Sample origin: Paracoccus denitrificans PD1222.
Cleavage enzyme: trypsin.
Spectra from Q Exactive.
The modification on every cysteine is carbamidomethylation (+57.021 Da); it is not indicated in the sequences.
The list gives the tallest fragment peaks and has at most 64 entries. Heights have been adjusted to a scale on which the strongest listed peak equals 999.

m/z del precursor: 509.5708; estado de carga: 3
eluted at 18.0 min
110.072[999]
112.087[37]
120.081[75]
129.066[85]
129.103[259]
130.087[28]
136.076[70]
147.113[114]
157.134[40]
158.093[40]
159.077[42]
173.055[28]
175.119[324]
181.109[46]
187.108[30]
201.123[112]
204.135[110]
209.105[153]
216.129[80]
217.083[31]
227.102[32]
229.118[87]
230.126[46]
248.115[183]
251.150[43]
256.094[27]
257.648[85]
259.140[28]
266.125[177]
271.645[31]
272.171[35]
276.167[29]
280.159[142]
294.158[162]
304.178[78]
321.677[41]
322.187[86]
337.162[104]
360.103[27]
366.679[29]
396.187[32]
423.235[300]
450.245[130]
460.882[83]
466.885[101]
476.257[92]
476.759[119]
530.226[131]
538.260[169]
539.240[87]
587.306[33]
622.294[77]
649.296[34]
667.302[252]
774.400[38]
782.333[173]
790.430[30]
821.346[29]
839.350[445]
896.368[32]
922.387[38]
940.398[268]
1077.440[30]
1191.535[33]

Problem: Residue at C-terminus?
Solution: R, that is, arginine.

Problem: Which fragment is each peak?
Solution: 175.119 -> y1 +R, 276.167 -> y2 +T, 423.235 -> y3 +F, 538.260 -> y4 +D, 667.302 -> y5 +E, 782.333 -> y6 +D, 839.350 -> y7 +G, 940.398 -> y8 +T, 539.240 -> y9 2+ +H, 466.885 -> y12 3+ +HAL, 129.066 -> b2 +GA, 266.125 -> b3 +H, 337.162 -> b4 +A, 450.245 -> b5 +L, 587.306 -> b6 +H, 294.158 -> b6 2+, 158.093 -> y1-NH3, 259.140 -> y2-NH3, 649.296 -> y5-H2O, 821.346 -> y7-H2O, 922.387 -> y8-H2O, 530.226 -> y9-H2O 2+, 622.294 -> y11-H2O 2+, 248.115 -> b3-H2O, 159.077 -> internal-TG, 173.055 -> internal-GD, 181.109 -> internal-AH-CO, 209.105 -> internal-AH, 251.150 -> internal-LH, 322.187 -> internal-HAL, 360.103 -> internal-DED, 110.072 -> immonium H, 112.087 -> immonium R-NH3, 120.081 -> immonium F

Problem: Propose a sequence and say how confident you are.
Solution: GAHALHTGDEDFTR - 99%